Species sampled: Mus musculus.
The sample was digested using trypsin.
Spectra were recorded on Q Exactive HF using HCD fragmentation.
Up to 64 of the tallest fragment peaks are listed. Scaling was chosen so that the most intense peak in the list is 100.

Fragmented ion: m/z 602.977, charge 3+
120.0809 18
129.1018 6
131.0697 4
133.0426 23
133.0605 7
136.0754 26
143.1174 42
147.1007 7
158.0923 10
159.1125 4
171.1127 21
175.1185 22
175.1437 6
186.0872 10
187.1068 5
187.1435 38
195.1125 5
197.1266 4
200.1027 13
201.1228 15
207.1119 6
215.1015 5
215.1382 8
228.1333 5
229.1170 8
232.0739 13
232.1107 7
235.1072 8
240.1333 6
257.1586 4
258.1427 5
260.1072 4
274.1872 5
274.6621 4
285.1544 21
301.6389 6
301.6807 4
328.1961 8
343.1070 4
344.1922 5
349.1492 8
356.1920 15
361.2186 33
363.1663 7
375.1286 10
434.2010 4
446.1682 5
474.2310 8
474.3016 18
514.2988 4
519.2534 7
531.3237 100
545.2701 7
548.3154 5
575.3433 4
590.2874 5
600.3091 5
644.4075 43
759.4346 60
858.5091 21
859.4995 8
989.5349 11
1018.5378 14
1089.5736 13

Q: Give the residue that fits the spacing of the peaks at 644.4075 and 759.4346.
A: A residue mass of 115.0269, that of aspartate (D), matches the observed gap of 115.0271.

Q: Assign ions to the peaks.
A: {"175.1185": "y1+ +R", "274.1872": "y2+ +V", "361.2186": "y3+ +S", "474.3016": "y4+ +I", "531.3237": "y5+ +G", "644.4075": "y6+ +L", "759.4346": "y7+ +D", "858.5091": "y8+ +V", "1018.5378": "y9+ +C[Carbamidomethyl]", "1089.5736": "y10+ +A", "171.1127": "b2+ +GL", "285.1544": "b3+ +N", "356.1920": "b4+ +A", "519.2534": "b5+ +Y", "590.2874": "b6+ +A", "158.0923": "y1-NH3+", "344.1922": "y3-NH3+", "514.2988": "y5-NH3+", "600.3091": "y11-H2O++", "143.1174": "a2+", "257.1586": "a3+", "328.1961": "a4+", "159.1125": "internal SV-CO", "186.0872": "internal NA", "187.1068": "internal SV", "200.1027": "internal AQ", "201.1228": "internal IS", "207.1119": "internal AY-CO", "215.1015": "internal VD", "228.1333": "internal LN", "229.1170": "internal DL", "232.0739": "internal AC[Carbamidomethyl]", "232.1107": "internal C[Carbamidomethyl]V-CO", "235.1072": "internal AY", "240.1333": "internal GIS-H2O", "258.1427": "internal GIS", "260.1072": "internal C[Carbamidomethyl]V", "349.1492": "internal NAY", "363.1663": "internal YAQ", "434.2010": "internal AYAQ", "446.1682": "internal AC[Carbamidomethyl]VD", "133.0426": "C(cam) immonium", "136.0754": "Y immonium"}

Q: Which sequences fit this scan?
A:
* GLNAYAQAC[Carbamidomethyl]VDLGISVR - 0.99